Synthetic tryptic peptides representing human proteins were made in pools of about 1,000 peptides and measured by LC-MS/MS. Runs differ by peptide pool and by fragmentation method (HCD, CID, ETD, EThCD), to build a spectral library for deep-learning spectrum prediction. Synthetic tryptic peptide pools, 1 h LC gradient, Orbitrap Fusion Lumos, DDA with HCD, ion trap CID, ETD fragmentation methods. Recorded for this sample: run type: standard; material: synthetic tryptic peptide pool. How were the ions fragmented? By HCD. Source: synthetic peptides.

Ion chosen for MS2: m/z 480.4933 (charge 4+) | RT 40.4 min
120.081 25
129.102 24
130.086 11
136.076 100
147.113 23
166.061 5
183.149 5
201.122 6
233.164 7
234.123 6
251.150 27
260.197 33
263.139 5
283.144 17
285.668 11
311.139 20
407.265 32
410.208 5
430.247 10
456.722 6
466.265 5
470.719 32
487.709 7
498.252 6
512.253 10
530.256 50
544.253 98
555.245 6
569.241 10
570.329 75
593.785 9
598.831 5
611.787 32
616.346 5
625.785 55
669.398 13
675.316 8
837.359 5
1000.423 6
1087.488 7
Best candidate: LHQM[Oxidation]EREFYVYFLK [99%]
Mods: oxidation on M4
Calculated mass: 1917.9447 Da
Error: -0.3 ppm
Explained intensity: 75%
Bond coverage: 8 of 13
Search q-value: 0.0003
Order taken from the database: L1-H2, Q3-E7
Ion assignments: 147.11 = y1, 260.20 = y2, 407.27 = y3, 570.33 = y4, 285.67 = y4^2, 669.40 = y5, 251.15 = b2, 470.72 = b7^2, 544.25 = b8^2, 625.79 = b9^2, 675.32 = b10^2, 129.10 = y1-18, 130.09 = y1-17, 263.14 = int YV, 283.14 = int FY-28, 311.14 = int FY, 410.21 = int FYV, 120.08 = Imm-F, 136.08 = Imm-Y